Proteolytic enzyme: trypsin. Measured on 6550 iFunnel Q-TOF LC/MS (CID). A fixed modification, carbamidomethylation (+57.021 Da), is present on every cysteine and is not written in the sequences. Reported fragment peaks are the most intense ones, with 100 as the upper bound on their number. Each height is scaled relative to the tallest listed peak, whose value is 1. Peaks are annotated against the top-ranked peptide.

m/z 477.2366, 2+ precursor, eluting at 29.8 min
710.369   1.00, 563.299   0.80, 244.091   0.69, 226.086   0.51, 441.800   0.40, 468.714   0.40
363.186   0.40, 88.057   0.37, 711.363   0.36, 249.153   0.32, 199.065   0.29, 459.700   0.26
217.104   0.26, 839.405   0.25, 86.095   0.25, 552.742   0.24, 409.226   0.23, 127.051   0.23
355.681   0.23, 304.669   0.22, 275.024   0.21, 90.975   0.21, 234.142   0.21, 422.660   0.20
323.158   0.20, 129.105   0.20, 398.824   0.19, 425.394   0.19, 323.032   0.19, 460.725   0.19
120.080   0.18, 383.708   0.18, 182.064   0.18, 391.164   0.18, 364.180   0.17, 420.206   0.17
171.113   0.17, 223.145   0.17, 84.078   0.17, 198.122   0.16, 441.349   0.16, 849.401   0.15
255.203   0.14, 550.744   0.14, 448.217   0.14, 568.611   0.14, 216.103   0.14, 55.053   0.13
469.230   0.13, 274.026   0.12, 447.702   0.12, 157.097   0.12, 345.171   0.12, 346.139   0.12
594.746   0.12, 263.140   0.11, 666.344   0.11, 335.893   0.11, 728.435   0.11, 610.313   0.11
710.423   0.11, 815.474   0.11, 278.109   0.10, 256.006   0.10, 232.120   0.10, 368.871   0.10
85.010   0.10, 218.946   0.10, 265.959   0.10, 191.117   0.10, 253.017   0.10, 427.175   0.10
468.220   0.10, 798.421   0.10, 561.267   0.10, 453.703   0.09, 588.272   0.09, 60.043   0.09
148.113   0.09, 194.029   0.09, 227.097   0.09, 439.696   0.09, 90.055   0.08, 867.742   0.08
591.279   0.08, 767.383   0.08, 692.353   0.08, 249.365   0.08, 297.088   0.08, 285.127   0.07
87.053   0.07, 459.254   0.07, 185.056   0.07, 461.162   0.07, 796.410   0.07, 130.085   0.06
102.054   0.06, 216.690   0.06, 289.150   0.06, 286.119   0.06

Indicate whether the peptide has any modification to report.
No, none.

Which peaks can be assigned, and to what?
234.14: y2
363.19: y3
563.30: y5
710.37: y6
355.68: y6²⁺
839.41: y7
420.21: y7²⁺
244.09: b2
391.16: b3
591.28: b5
130.09: y1-NH3
345.17: y3-H2O
692.35: y6-H2O
226.09: b2-H2O
461.16: b4-NH3
87.05: a1
468.22: precursor-H2O²⁺
468.71: precursor-NH3²⁺
60.04: immonium S
86.10: immonium L/I
102.05: immonium E
120.08: immonium F

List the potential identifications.
NEFSLESK 95%

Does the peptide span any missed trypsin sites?
Count: 0.

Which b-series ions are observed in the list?
b2, b3 and b5.

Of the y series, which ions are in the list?
y2, y3, y5, y6 and y7.

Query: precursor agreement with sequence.
Taking 477.2324 as the calculated m/z, the error equals +8.9 ppm.